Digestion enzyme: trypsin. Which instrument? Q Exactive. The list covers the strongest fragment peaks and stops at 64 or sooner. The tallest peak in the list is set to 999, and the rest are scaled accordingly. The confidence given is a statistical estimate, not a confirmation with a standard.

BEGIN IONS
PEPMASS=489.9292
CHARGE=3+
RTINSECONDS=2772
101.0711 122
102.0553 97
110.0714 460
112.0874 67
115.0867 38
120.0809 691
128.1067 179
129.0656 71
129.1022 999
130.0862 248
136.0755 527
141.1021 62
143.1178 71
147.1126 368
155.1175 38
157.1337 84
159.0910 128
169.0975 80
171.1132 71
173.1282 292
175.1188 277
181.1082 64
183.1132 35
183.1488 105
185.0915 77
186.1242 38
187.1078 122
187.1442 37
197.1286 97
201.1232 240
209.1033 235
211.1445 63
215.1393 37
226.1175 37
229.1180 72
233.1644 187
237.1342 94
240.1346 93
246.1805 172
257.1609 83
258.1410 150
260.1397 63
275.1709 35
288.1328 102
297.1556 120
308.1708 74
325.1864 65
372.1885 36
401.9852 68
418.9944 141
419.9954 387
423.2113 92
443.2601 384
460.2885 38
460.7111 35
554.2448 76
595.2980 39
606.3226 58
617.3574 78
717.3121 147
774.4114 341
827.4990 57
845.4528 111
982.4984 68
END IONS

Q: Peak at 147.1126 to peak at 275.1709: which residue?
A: Difference 128.0583, in line with glutamine (Q) (residue mass 128.0586).

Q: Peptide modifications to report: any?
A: No, none.

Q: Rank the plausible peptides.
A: {"VTWVHAPAYPAQK": "99%"}

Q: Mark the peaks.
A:
  101.07 immonium Q
  110.07 immonium H
  129.10 y1-H2O
  130.09 y1-NH3
  136.08 immonium Y
  147.11 y1
  159.09 immonium W
  173.13 a2
  183.11 b2-H2O
  201.12 b2
  240.13 internal-APA
  257.16 y2-H2O
  258.14 y2-NH3
  275.17 y2
  297.16 internal-PAQ
  308.17 internal-VHA
  423.21 internal-WVH
  443.26 y4
  606.32 y5
  774.41 y7
  845.45 y8

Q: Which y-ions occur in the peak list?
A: y1, y2, y4, y5, y7 and y8.